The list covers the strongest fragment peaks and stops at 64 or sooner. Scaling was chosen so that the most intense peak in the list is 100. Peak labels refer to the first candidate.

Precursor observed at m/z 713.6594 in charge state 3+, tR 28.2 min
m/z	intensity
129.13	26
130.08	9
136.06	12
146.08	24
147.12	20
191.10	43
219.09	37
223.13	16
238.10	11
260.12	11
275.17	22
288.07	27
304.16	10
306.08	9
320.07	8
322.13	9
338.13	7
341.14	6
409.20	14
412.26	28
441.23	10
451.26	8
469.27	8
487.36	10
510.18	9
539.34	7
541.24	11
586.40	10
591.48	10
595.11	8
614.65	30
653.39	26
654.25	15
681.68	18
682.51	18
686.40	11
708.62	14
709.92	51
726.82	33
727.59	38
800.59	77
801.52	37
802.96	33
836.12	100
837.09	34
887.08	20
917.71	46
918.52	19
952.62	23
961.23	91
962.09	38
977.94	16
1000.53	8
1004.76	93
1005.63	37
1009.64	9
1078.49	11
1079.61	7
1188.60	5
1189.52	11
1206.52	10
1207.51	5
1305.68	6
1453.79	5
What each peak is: 275.17 y2 +KK; 412.26 y3 +H; 541.24 y4 +E; 1078.49 y8; 1206.52 y9 +Q; 1305.68 y10 +V; 726.82 y11^2 +F; 800.59 y12^2 +F; 836.12 y13^2 +A; 917.71 y14^2 +Y; 961.23 y15^2 +S; 1004.76 y16^2 +S; 219.09 b2 +MS; 306.08 b3 +S; 469.27 b4 +Y; 129.13 y1-H2O; 1188.60 y9-H2O; 1189.52 y9-NH3; 288.07 b3-H2O; 451.26 b4-H2O; 191.10 a2; 441.23 a4; 653.39 y10^2 or y5-NH3; 136.06 Imm-Y; 1079.61 y8+i; 1207.51 y9+i
Shortlist: {"MSSYAFFVQTC[Trioxidation]REEHKK": "85%"}
Calculated monoisotopic mass: 2137.9561 Da | Mass error: +0.1 ppm | Matched intensity: 53% | Bonds covered: 12 of 16 | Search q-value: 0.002 | Observed mass: 2137.956 Da

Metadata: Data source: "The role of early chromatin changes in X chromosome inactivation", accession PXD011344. The origin of the sample is Mus musculus. Sample details: strain: TX1072 female embryonic stem cell line or derived clone; material: embryonic stem cell nuclear extract; extract: anti-FLAG immunoprecipitation, on-bead digest. The sample was digested using trypsin. Run on Orbitrap Fusion, fragmented with HCD. Expect fragment mass errors of up to 0.5 m/z.